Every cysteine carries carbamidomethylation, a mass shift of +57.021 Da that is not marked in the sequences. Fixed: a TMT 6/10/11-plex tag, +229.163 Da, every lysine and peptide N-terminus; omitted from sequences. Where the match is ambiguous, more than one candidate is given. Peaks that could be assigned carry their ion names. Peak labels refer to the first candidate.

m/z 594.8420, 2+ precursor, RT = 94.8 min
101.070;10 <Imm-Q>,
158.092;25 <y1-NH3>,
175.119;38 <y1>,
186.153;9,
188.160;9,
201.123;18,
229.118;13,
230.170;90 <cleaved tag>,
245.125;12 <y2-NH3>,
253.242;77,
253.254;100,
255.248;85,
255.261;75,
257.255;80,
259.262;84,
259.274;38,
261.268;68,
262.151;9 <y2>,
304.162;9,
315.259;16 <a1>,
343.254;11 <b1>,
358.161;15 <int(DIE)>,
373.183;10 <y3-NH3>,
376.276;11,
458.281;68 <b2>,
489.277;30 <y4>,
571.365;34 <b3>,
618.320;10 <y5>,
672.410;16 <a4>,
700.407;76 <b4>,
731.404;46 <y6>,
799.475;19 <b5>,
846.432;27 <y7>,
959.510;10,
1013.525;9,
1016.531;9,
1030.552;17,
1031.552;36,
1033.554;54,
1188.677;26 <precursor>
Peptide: IDIEVQSR 99%
Molecular formula: C48[13C]4H90N13[15N]O17
Monoisotopic mass: 1187.6713 Da
Bond coverage: 7 of 7
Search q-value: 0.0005
Observed mass: 1187.669 Da

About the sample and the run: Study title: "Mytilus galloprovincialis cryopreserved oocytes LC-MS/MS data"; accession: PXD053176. In terms of species, the sample is from Mytilus galloprovincialis. Recorded for this sample: material: oocytes; multiplexed conditions: seawater control, DMSO 1.5 M, ethylene glycol 1.5 M, each cryoprotectant with flash freezing or monitored slow freezing; fraction: 3. Enzyme: trypsin. Instrument = LTQ Orbitrap Elite.